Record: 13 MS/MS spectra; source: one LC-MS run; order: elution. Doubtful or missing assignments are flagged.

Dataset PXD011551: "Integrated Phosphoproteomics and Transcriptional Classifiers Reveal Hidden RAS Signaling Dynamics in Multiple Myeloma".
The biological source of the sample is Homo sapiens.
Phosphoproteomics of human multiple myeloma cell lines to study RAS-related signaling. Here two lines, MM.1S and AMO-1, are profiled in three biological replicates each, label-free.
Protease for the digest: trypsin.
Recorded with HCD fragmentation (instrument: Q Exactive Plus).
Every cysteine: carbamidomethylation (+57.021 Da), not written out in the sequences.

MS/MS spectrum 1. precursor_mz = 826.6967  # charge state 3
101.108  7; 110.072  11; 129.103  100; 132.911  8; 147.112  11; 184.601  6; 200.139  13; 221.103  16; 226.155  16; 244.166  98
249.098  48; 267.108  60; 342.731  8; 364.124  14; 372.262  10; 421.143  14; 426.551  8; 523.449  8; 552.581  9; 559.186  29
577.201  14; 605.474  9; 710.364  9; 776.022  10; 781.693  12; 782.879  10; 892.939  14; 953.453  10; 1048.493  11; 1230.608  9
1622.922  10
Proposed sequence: EHDGSS[Phospho]PGNTGKENCEALAAKPK via the M+1 peak
Confidence: more likely than not, 75%
Next best: EHDGS[Phospho]SPGNTGKENCEALAAKPK via the M+1 peak (less likely, 15%)
Same sequence; the site is what is uncertain.
What each peak is under the best match: 129.103 (y1-H2O) | 244.166 (y2) | 267.108 (b2) | 249.098 (b2-H2O) | 226.155 (y2-H2O) | 421.143 (b4-H2O) | 364.124 (b3-H2O) | 892.939 (y17^2) | 200.139 (int AK) | 110.072 (imm. H) | 147.112 (y1) | 1048.493 (y20^2) | 372.262 (y3) | 1230.608 (y11) | 101.108 (imm. K)

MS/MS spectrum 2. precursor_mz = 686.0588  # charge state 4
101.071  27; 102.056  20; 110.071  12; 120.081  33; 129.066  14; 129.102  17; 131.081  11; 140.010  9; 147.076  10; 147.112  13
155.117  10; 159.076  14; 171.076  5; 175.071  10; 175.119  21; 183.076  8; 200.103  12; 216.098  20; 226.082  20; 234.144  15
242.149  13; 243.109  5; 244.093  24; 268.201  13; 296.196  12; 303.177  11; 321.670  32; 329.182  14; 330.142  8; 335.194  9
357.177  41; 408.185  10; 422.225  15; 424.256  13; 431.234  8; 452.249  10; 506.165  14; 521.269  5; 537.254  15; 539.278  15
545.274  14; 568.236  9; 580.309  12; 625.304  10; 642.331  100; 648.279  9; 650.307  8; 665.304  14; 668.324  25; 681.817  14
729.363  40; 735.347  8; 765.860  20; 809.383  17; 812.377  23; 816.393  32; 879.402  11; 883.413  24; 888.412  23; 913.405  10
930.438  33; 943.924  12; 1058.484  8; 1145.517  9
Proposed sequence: SAS[Phospho]PTIEAQGTSPAHDNIAFQDSTSK via the M+1 peak
Confidence: highly likely, 85%
Next best: SASPT[Phospho]IEAQGTSPAHDNIAFQDSTSK via the M+1 peak (less likely, 10%)
Same sequence; the site is what is uncertain.
Monoisotopic mass: 2739.2025 Da | Order taken from the database: S1-A2, S3-Q9, G10-T11, P13-A14, H15-I18
What each peak is under the best match: 357.177 (int TSPA) | 120.081 (imm. F) | 101.071 (imm. Q) | 668.324 (b7-H3PO4) | 883.413 (y8) | 888.412 (y17^2) | 812.377 (y7) | 765.860 (y14^2) | 102.056 (imm. E) | 809.383 (y15^2) | 129.102 (y1-H2O) | 234.144 (y2) | 422.225 (y4) | 539.278 (b6-H3PO4) | 537.254 (y5) | 665.304 (y6) | 159.076 (b2) | 681.817 (y12^2) | 506.165 (b5-H2O) | 147.112 (y1) | 110.071 (imm. H) | 943.924 (y18-NH3^2) | 131.081 (a2) | 879.402 (y17-H2O^2) | 335.194 (y3) | 648.279 (y6-NH3)

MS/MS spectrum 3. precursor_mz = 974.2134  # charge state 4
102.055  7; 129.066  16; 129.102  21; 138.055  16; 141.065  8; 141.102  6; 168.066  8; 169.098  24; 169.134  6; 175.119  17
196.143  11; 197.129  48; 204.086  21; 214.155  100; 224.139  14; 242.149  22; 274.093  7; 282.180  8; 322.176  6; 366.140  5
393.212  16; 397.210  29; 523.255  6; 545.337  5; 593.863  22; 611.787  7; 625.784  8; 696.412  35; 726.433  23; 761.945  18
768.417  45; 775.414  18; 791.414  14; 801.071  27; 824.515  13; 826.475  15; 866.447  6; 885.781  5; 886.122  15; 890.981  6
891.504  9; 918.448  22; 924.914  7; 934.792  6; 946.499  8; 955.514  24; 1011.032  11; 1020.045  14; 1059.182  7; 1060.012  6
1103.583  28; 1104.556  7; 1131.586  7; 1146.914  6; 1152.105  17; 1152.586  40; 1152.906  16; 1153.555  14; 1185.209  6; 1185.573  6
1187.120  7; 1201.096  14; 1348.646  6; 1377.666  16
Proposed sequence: QLPALDGSLM[Oxidation]GPES[Phospho]PPAQEEEAPVS[Phospho]PHKKPAPQKR via the M+1 peak
Confidence: more likely than not, 65%
Next best: QLPALDGS[Phospho]LM[Oxidation]GPESPPAQEEEAPVS[Phospho]PHKKPAPQKR via the M+1 peak (less likely, 20%)
Same sequence; the site is what is uncertain.
What each peak is under the best match: 214.155 (a2) | 197.129 (int PV) | 1152.586 (y20^2) | 696.412 (y6) | 397.210 (int PALD) | 1103.583 (y20-H3PO4^2) | 801.071 (y21^3) | 169.098 (int PA) | 955.514 (y17-H3PO4^2) | 726.433 (y13-H3PO4^2) | 242.149 (b2) | 593.863 (y10^2) | 761.945 (y14-H3PO4^2) | 775.414 (y13^2) | 1152.105 (y21-H3PO4^2) | 175.119 (y1) | 393.212 (b4-NH3) | 826.475 (y15-H3PO4^2) | 224.139 (b2-H2O) | 1201.096 (y21^2) | 824.515 (y7) | 282.180 (int LPA) | 102.055 (imm. E) | 1185.573 (y32^3) | 141.102 (int PA-CO) | 322.176 (b3-NH3) | 169.134 (int PV-CO) | 1348.646 (y24-H3PO4^2) | 866.447 (y15-H2O^2) | 1060.012 (y18-NH3^2) | 523.255 (int PPAQE) | 890.981 (y16-H3PO4^2) | 545.337 (y9^2)

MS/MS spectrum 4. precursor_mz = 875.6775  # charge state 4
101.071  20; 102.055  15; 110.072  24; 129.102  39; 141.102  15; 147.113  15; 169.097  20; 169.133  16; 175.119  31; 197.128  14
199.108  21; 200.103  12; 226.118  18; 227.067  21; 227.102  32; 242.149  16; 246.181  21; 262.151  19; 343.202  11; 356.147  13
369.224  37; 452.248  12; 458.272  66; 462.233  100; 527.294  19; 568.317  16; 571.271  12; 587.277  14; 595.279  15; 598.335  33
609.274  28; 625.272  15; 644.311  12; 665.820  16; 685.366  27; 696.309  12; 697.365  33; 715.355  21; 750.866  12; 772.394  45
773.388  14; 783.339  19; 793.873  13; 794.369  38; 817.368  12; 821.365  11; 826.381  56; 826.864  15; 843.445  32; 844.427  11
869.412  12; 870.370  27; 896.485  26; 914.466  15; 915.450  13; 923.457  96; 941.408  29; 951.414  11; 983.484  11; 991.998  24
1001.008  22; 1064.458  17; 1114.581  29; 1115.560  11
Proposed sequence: INKTSPVTASDPAGPSYAAATLQASSAASSAS[Phospho]PVSR via the M+1 peak
Confidence: about even, 60%
Next best: IN[Deamidated]KTSPVTASDPAGPSYAAATLQASSAASSAS[Phospho]PVSR (less likely, 30%)
Deamidation and a 13C precursor both add about 1 Da.
What each peak is under the best match: 458.272 (y4) | 772.394 (y8-H3PO4) | 598.335 (y6-H3PO4) | 175.119 (y1) | 1114.581 (b11) | 941.408 (y9) | 685.366 (y7-H3PO4) | 870.370 (y8) | 991.998 (b21-H2O^2) | 1001.008 (b21^2) | 101.071 (imm. Q) | 262.151 (y2) | 527.294 (y5-H3PO4) | 783.339 (y7) | 226.118 (int PAG) | 914.466 (y10-H3PO4) | 625.272 (y5) | 696.309 (y6) | 644.311 (y14-H3PO4^2) | 571.271 (int PVTASD)

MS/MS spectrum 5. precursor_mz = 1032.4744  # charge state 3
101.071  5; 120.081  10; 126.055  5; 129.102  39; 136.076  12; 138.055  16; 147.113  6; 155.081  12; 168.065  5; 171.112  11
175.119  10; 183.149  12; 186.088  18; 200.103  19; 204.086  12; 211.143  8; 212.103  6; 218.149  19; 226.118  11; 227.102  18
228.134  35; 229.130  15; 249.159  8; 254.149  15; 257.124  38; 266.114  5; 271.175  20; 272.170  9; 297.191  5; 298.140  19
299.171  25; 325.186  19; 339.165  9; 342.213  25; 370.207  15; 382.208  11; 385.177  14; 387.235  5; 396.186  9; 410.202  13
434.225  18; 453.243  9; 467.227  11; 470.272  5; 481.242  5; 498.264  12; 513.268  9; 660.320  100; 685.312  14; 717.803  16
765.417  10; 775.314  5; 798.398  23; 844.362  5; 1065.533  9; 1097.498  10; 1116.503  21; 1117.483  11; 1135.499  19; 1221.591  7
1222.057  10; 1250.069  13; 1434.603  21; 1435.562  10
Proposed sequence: LGGAAQGPLPEASKGDLPSDSGFS[Phospho]DPESEAK via the M+1 peak
Confidence: more likely than not, 75%
Next best: LGGAAQGPLPEASKGDLPSDS[Phospho]GFSDPESEAK via the M+1 peak (less likely, 15%)
Same sequence; the site is what is uncertain.
What each peak is under the best match: 660.320 (y6) | 129.102 (y1-H2O) | 257.124 (int AQG) | 228.134 (b3) | 342.213 (a5) | 299.171 (b4) | 1116.503 (y22-H3PO4^2) | 1434.603 (y14-H3PO4) | 271.175 (a4) | 1135.499 (y11-H3PO4) | 218.149 (y2) | 200.103 (int GAA) | 298.140 (int PEA) | 186.088 (int GGA) | 434.225 (y4) | 717.803 (y14-H3PO4^2) | 370.207 (b5) | 1250.069 (y25-H3PO4^2) | 498.264 (b6) | 171.112 (b2) | 120.081 (imm. F) | 765.417 (b9) | 513.268 (int PEASK) | 147.113 (y1) | 470.272 (a6) | 481.242 (b6-NH3) | 101.071 (imm. Q) | 844.362 (y8-H3PO4)

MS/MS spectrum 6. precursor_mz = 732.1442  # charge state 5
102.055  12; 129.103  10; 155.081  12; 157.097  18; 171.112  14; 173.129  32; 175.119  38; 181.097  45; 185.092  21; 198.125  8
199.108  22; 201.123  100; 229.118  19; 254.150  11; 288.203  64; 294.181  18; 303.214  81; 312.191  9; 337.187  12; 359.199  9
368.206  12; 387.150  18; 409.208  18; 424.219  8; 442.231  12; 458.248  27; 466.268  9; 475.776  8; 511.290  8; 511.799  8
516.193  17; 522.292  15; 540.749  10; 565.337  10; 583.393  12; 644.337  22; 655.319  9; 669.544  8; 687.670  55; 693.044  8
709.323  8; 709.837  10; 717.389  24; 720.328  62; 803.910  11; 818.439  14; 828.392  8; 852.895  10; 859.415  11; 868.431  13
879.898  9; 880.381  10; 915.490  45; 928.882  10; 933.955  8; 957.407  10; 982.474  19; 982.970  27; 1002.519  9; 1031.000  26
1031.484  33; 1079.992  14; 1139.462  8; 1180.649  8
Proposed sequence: DLPTIPGVTSPSSDEPPMEASQSHLRNS[Phospho]PEDKR via the M+2 peak
Confidence: about even, 60%
Next best: DLPTIPGVTSPSSDEPPMEASQS[Phospho]HLRNSPEDKR via the M+2 peak (less likely, 20%); DLPTIPGVTSPSSDEPPMEAS[Phospho]QSHLRNSPEDKR via the M+2 peak (less likely, 10%)
Same sequence; the site is what is uncertain.
What each peak is under the best match: 201.123 (a2) | 303.214 (y2) | 720.328 (y18^3) | 175.119 (y1) | 982.970 (y17-H3PO4^2 isotope) | 1031.000 (y18-H3PO4^2) | 644.337 (y5) | 982.474 (y17-H3PO4^2) | 229.118 (b2) | 294.181 (int LPT-H2O) | 387.150 (int PSSD) | 409.208 (b4-H2O) | 516.193 (int PSSDE) | 522.292 (b5-H2O) | 1079.992 (y18^2) | 868.431 (y15-H3PO4^2) | 102.055 (imm. E) | 442.231 (int PGVTS) | 254.150 (int PGV) | 803.910 (y14-H3PO4^2) | 852.895 (y14^2) | 709.837 (y11^2) | 565.337 (int PTIPGV) | 312.191 (int LPT) | 466.268 (int PTIPG) | 933.955 (y16-H3PO4^2)

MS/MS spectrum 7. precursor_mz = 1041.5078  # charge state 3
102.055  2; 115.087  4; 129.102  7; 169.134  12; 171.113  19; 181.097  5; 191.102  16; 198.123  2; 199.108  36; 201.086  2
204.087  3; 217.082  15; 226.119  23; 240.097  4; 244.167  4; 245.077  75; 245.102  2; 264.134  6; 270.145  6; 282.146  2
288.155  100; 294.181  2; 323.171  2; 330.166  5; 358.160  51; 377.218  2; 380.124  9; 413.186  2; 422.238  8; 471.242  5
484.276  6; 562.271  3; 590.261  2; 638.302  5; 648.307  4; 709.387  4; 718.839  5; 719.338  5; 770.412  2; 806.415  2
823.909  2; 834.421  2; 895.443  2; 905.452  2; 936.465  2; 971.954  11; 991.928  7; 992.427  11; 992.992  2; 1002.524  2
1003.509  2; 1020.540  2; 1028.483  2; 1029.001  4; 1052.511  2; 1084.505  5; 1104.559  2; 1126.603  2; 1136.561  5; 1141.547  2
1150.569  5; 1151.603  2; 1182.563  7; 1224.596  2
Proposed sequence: DEILPTT[Phospho]PISEQKGGKPEPPAM[Oxidation]PQPVPTA via the M+1 peak
Confidence: about even, 55%
Next best: DEILPT[Phospho]TPISEQKGGKPEPPAM[Oxidation]PQPVPTA via the M+1 peak (less likely, 20%); DEILPTTPIS[Phospho]EQKGGKPEPPAM[Oxidation]PQPVPTA via the M+1 peak (less likely, 15%)
Same sequence; the site is what is uncertain.
What each peak is under the best match: 288.155 (y3) | 245.077 (b2) | 358.160 (b3) | 199.108 (int PT) | 226.119 (int PQ) | 171.113 (int PT-CO) | 191.102 (y2) | 217.082 (a2) | 380.124 (int PTT[Phospho]) | 422.238 (int PQPV) | 484.276 (y5) | 270.145 (y3-H2O) | 330.166 (a3) | 471.242 (b4) | 181.097 (int PT-H2O) | 709.387 (y7) | 323.171 (int PQP) | 936.465 (b17^2) | 413.186 (int PPAM[Oxidation]) | 294.181 (int PVP) | 198.123 (int PQ-CO) | 590.261 (int PTT[Phospho]PI) | 102.055 (imm. E)

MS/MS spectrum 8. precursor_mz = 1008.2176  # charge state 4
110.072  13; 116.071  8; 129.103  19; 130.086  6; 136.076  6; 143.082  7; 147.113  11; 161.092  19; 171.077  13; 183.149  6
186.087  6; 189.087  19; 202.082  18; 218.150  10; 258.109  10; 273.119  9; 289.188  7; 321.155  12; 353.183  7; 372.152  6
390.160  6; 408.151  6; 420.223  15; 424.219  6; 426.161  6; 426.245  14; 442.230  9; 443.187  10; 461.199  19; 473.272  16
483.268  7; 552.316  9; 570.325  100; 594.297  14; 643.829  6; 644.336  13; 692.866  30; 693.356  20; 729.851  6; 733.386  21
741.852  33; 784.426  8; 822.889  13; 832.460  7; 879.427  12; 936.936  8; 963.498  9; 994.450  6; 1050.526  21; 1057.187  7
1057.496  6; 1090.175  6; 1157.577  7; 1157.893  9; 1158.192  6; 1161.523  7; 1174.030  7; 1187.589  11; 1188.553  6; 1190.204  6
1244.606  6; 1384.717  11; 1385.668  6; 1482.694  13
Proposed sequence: TSSNASTISGRLS[Phospho]PIMTEQDDLGEGDVHSMVYPPSAAK via the M+1 peak
Confidence: about even, 55%
Next best: TSSNASTIS[Phospho]GRLSPIMTEQDDLGEGDVHSMVYPPSAAK via the M+1 peak (less likely, 20%); TSSNAST[Phospho]ISGRLSPIMTEQDDLGEGDVHSMVYPPSAAK via the M+1 peak (less likely, 10%); TSSNAS[Phospho]TISGRLSPIMTEQDDLGEGDVHSMVYPPSAAK via the M+1 peak (less likely, 5%)
Same sequence; the site is what is uncertain.
What each peak is under the best match: 570.325 (y6) | 1050.526 (y10) | 733.386 (y7) | 189.087 (b2) | 461.199 (b5) | 129.103 (y1-H2O) | 161.092 (a2) | 202.082 (int SN) | 473.272 (y5) | 594.297 (y11^2) | 171.077 (b2-H2O) | 644.336 (y12^2 isotope) | 110.072 (imm. H) | 822.889 (y16^2) | 879.427 (y17^2) | 147.113 (y1) | 1187.589 (y11) | 258.109 (b3-H2O) | 218.150 (y2) | 443.187 (b5-H2O) | 273.119 (int SNA) | 963.498 (y9) | 552.316 (y6-H2O) | 936.936 (y18^2) | 143.082 (int AA) | 289.188 (y3) | 1157.577 (b12-H2O) | 832.460 (y8) | 353.183 (int PPSA) | 130.086 (y1-NH3) | 1244.606 (b13-H3PO4) | 390.160 (b4) | 643.829 (y12^2) | 136.076 (imm. Y) | 186.087 (int NA) | 372.152 (b4-H2O) | 994.450 (y19^2) | 729.851 (y14^2) | 424.219 (int PPSAA) | 1190.204 (y33^3)

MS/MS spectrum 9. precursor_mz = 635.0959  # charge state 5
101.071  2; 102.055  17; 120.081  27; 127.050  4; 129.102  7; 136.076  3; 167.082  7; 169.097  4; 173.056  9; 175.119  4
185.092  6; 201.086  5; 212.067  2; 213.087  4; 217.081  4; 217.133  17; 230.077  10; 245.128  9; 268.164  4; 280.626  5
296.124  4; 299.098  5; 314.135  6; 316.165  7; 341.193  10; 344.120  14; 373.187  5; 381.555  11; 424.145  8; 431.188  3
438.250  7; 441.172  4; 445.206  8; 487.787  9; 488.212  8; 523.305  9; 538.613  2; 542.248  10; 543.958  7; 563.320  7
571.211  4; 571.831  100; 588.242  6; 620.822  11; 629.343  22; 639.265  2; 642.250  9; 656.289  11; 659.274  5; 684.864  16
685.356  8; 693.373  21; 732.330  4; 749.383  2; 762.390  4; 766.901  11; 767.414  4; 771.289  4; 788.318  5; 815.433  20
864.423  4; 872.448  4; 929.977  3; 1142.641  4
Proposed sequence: DGGNPFAEPSELDNPFQDPAVIQHRPS[Phospho]R via the M+1 peak
Confidence: almost certain, 99%
Next best: -
Monoisotopic mass: 3169.4255 Da | Order taken from the database: D1-G2, P9-N14, P15-D18, P19-Q23, H24-S27
What each peak is: 571.831 (y10-H3PO4^2) | 120.081 (imm. F) | 629.343 (y11-H3PO4^2) | 693.373 (y12-H3PO4^2) | 815.433 (y14-H3PO4^2) | 217.133 (int PF-CO) | 102.055 (imm. E) | 344.120 (b4) | 766.901 (y13-H3PO4^2) | 656.289 (int PSELDN) | 620.822 (y10^2) | 341.193 (y3-H3PO4) | 542.248 (int PSELD) | 230.077 (b3) | 487.787 (y8-H3PO4^2) | 642.250 (b7-NH3) | 245.128 (int PF) | 173.056 (b2) | 523.305 (y9-H3PO4^2) | 424.145 (b5-NH3) | 445.206 (int PFAE) | 488.212 (int PFQD) | 438.250 (y7-H3PO4^2) | 167.082 (int PS-H2O) | 316.165 (int PFA) | 314.135 (int EPS) | 185.092 (int PS) | 588.242 (b6) | 788.318 (b8) | 373.187 (int PFQ) | 659.274 (b7) | 201.086 (int AE) | 872.448 (y15-H3PO4^2) | 217.081 (int SE) | 213.087 (int DP) | 296.124 (int EPS-H2O) | 771.289 (b8-NH3) | 732.330 (y5) | 864.423 (y14^2) | 169.097 (int PA) | 441.172 (b5) | 268.164 (int PAV) | 175.119 (y1) | 571.211 (b6-NH3) | 929.977 (y16-H3PO4^2) | 212.067 (b3-H2O) | 101.071 (imm. Q)

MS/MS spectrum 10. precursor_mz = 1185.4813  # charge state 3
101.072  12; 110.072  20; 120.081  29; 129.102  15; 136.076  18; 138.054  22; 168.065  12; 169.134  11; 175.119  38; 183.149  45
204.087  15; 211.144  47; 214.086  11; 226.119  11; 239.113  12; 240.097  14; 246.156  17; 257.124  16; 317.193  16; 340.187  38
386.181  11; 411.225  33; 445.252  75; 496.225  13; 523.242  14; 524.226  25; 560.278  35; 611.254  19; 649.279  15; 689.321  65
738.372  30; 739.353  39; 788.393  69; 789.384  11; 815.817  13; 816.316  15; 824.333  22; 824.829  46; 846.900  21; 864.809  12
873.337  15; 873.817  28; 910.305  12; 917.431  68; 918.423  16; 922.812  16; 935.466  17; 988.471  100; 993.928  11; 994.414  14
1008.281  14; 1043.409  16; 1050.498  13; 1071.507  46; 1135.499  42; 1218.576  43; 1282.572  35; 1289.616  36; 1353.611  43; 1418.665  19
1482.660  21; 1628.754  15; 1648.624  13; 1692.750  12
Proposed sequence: QQFHSKPVDS[Phospho]DS[Phospho]DDDPLEAFM[Oxidation]AEVEDQAAR via the M+1 peak
Confidence: almost certain, 98%
Next best: -
Monoisotopic mass: 3552.4066 Da | Order taken from the database: F3-D15, P16-L17
What each peak is: 988.471 (y9) | 445.252 (y4) | 788.393 (y7) | 917.431 (y8) | 689.321 (y6) | 211.144 (int PL) | 1071.507 (y10-CH4SO) | 183.149 (int PL-CO) | 1353.611 (y12) | 1218.576 (y11-CH4SO) | 1135.499 (y10) | 739.353 (b6-NH3) | 340.187 (int PLE) | 175.119 (y1) | 1289.616 (y12-CH4SO) | 560.278 (y5) | 1282.572 (y11) | 411.225 (int PLEA) | 738.372 (b6-H2O) | 120.081 (imm. F) | 524.226 (b4-NH3) | 1482.660 (y13) | 846.900 (y15^2) | 110.072 (imm. H) | 611.254 (b5-NH3) | 246.156 (y2) | 935.466 (b8-NH3) | 317.193 (y3) | 922.812 (b15-NH3^2) | 257.124 (b2) | 523.242 (b4-H2O) | 240.097 (b2-NH3) | 1050.498 (b9-NH3) | 1648.624 (b14-H3PO4) | 101.072 (a1) | 239.113 (b2-H2O) | 386.181 (b3-H2O)

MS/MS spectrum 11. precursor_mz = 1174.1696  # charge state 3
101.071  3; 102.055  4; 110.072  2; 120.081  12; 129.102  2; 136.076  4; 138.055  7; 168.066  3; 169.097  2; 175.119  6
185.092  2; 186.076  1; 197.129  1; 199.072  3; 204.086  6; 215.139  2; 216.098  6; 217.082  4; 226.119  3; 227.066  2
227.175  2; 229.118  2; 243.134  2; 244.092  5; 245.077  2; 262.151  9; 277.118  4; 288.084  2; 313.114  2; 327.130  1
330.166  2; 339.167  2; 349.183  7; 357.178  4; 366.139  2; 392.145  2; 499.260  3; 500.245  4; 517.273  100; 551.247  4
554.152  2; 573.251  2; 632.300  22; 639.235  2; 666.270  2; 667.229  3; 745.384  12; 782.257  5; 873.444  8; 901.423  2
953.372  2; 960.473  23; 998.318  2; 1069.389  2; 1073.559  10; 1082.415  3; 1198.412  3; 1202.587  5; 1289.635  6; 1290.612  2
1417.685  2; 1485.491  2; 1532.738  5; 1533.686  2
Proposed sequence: SPS[Phospho]SDLDTDAEGDDFELLDQSELSQLDPASSR via the M+1 peak
Confidence: about even, 45%
Next best: SPSS[Phospho]DLDTDAEGDDFELLDQSELSQLDPASSR via the M+1 peak (about even, 40%); S[Phospho]PSSDLDTDAEGDDFELLDQSELSQLDPASSR via the M+1 peak (less likely, 15%)
Same sequence; the site is what is uncertain.
What each peak is under the best match: 517.273 (y5) | 960.473 (y9) | 632.300 (y6) | 120.081 (imm. F) | 745.384 (y7) | 1073.559 (y10) | 262.151 (y2) | 873.444 (y8) | 349.183 (y3) | 175.119 (y1) | 1289.635 (y12) | 216.098 (int QS) | 244.092 (int DQ) | 782.257 (b7) | 277.118 (int FE) | 217.082 (int DT) | 357.178 (int LDQ) | 500.245 (y5-NH3) | 102.055 (imm. E) | 499.260 (y5-H2O) | 199.072 (int DT-H2O) | 1198.412 (b11) | 101.071 (imm. Q) | 667.229 (b6) | 639.235 (a6) | 1485.491 (b14) | 243.134 (int EL) | 227.175 (int LL) | 215.139 (int EL-CO) | 392.145 (int DFE) | 185.092 (b2) | 169.097 (int PA) | 554.152 (b5) | 229.118 (int DL) | 1417.685 (y13) | 330.166 (int LDT) | 288.084 (int GDD)

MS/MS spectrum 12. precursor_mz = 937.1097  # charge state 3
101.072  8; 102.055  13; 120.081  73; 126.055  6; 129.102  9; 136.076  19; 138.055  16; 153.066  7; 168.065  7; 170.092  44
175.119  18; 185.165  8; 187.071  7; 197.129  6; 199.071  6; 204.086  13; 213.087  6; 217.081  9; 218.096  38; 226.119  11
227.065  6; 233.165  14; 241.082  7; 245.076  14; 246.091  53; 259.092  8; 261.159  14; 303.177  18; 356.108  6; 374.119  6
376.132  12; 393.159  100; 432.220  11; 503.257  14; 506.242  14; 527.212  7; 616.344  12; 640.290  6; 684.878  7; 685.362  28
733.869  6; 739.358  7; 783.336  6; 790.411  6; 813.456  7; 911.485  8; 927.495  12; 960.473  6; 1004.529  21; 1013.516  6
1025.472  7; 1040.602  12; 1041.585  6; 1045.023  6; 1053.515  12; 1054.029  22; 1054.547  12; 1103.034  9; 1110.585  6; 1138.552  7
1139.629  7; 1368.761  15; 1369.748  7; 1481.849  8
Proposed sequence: NMFLVGEGDS[Phospho]VITQVLNKS[Phospho]LAEQR via the M+1 peak
Confidence: almost certain, 99%
Next best: -
Monoisotopic mass: 2807.2966 Da | Order taken from the database: N1-M2, V5-V11, T13-V15, N17-K18
What each peak is: 393.159 (b3) | 120.081 (imm. F) | 246.091 (b2) | 218.096 (a2) | 685.362 (y6-H3PO4) | 175.119 (y1) | 303.177 (y2) | 1368.761 (y12-H3PO4) | 506.242 (b4) | 261.159 (int FL) | 503.257 (y4) | 233.165 (int FL-CO) | 102.055 (imm. E) | 616.344 (y5) | 927.495 (y8-H3PO4) | 376.132 (b3-NH3) | 1053.515 (y19-H3PO4^2) | 432.220 (y3) | 1103.034 (y20-H3PO4^2) | 1481.849 (y13-H3PO4) | 101.072 (imm. Q) | 187.071 (int GE) | 1138.552 (y9) | 1025.472 (y8) | 813.456 (y7-H3PO4) | 684.878 (y12-H3PO4^2) | 790.411 (y13^2) | 783.336 (y6) | 733.869 (y12^2) | 960.473 (y17-H3PO4^2)

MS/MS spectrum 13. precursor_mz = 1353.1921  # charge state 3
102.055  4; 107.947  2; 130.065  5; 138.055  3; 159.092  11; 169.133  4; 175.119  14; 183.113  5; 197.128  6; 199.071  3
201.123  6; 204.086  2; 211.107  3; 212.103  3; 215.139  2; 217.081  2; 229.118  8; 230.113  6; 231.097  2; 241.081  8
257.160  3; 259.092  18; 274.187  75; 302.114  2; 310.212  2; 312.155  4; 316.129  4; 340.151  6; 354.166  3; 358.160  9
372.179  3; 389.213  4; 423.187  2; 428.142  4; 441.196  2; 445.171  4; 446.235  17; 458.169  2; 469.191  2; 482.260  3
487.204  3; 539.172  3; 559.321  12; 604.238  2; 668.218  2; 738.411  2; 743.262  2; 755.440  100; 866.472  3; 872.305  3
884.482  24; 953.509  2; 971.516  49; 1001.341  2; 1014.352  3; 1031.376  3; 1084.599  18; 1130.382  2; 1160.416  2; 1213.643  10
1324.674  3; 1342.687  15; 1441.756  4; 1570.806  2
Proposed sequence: GATMNEDS[Phospho]NEEEEES[Phospho]ENDWEEVEELSEPVLGDVR via the M+2 peak
Confidence: highly likely, 95%
Next best: -
Monoisotopic mass: 4054.5348 Da | Order taken from the database: G1-T3, M4-E6, D7-E20, P28-V29
What each peak is: 755.440 (y7) | 274.187 (y2) | 971.516 (y9) | 884.482 (y8) | 259.092 (int EE) | 1084.599 (y10) | 446.235 (y4) | 1342.687 (y12) | 175.119 (y1) | 559.321 (y5) | 159.092 (imm. W) | 1213.643 (y11) | 358.160 (int EEV) | 241.081 (int EE-H2O) | 229.118 (int EV) | 201.123 (int LS) | 230.113 (b3) | 340.151 (int EEV-H2O) | 197.128 (int PV) | 183.113 (int LS-H2O) | 169.133 (int PV-CO) | 316.129 (int WE) | 102.055 (imm. E) | 445.171 (int WEE) | 1441.756 (y13) | 389.213 (y3) | 487.204 (int EEVE) | 372.179 (int EEL) | 199.071 (int SE-H2O) | 866.472 (y8-H2O) | 482.260 (int PVLGD) | 212.103 (b3-H2O) | 1031.376 (b10-H3PO4) | 1324.674 (y12-H2O) | 211.107 (int EV-H2O) | 354.166 (int EEL-H2O) | 257.160 (y2-NH3) | 302.114 (int DW) | 604.238 (b6) | 1570.806 (y14) | 231.097 (int EE-CO) | 1160.416 (b11-H3PO4) | 458.169 (b5-NH3) | 310.212 (int PVL) | 217.081 (int SE) | 738.411 (y7-NH3) | 953.509 (y9-H2O)